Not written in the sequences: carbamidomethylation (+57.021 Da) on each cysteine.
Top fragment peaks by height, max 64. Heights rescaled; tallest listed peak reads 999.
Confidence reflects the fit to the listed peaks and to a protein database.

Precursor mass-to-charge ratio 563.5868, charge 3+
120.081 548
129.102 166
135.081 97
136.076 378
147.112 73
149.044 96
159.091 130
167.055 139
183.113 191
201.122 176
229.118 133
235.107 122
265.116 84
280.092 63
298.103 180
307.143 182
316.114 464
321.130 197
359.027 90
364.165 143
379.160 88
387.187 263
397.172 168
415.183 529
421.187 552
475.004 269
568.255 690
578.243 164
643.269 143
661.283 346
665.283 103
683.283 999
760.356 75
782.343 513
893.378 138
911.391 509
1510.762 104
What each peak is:
y1 +K 147.112
y2 +C 307.143
y3 +G 364.165
y4 +G 421.187
y5 +F 568.255
y6 +D 683.283
y7 +V 782.343
y8 +E 911.391
b3 +(+42.01)-ESG 316.114
b4 +V 415.183
b5 +Y 578.243
y1-H2O 129.102
y8-H2O 893.378
b3-H2O 298.103
b4-H2O 397.172
b6-H2O 661.283
b7-H2O 760.356
a4 387.187
internal-TV-H2O 183.113
internal-TV 201.122
internal-VE 229.118
internal-YT 265.116
Imm-F 120.081
Imm-Y 136.076
Peptide call: (+42.01)-ESGVYTVEVDFGGCK
Confidence in the match: highly likely
Monoisotopic mass: 1687.7400 Da
Explained intensity: 82%
Bonds covered: 11 of 14
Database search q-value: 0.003
Source protein: SprC (sprC, A1E5U3)
Protein positions: 292-306
Neutral mass: 1687.739 Da

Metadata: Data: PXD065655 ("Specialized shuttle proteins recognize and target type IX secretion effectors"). Biological source: Flavobacterium johnsoniae. Sample details: strain: CJ1827 (streptomycin-resistant derivative of ATCC 17061); material: cell lysate; medium: Casitone Yeast Extract (CYE); extract: anti-GFP co-immunoprecipitation after DSSO cross-linking. Enzymatic digestion was performed using trypsin. The experiment used Q Exactive Plus as its mass spectrometer. Peaks come from MaxQuant's processed lists, in which most multiply charged fragments are given as 1+.